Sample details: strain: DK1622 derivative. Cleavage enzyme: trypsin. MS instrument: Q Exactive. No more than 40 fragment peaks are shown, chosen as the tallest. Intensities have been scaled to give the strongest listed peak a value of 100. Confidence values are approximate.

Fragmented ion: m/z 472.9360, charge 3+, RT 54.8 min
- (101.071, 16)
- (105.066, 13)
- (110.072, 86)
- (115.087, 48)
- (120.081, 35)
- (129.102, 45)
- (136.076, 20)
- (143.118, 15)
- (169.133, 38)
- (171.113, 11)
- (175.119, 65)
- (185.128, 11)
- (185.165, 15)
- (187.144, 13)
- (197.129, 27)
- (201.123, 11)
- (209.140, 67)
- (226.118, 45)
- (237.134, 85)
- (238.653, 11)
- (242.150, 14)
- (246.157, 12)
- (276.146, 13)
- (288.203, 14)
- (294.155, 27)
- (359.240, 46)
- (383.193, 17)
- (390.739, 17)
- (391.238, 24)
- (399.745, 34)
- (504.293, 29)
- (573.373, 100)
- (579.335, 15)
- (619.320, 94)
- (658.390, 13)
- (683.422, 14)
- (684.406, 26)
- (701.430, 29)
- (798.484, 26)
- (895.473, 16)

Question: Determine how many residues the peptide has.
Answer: 13 residues long.

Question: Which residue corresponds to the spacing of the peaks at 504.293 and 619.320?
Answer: It works out to 115.027, which fits aspartate (D) (residue mass 115.027).

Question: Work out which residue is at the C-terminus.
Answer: It is arginine (R).

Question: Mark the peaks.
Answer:
175.119 y1
288.203 y2
359.240 y3
573.373 y5
701.430 y6
798.484 y7
399.745 y7^2
237.134 b2
294.155 b3
504.293 b5
619.320 b6
683.422 y6-H2O
684.406 y6-NH3
390.739 y7-H2O^2
276.146 b3-H2O
209.140 a2
185.128 int. LA
226.118 int. PQ
383.193 int. GPID
101.071 Imm-Q
110.072 Imm-H

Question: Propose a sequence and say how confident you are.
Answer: HVGPIDPQTLALR - 0.99

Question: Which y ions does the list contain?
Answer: y1, y2, y3, y5, y6 and y7.

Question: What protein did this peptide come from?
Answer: Thiol:disulfide interchange protein DsbE (dsbE, Q1D7C2), residues 155 to 167.

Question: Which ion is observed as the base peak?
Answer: The signal at m/z 573.373 corresponds to y5, namely the last 5 residues (TLALR), charge 1+.

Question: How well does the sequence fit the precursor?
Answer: m/z (calc) = 472.9368; error = -1.6 ppm.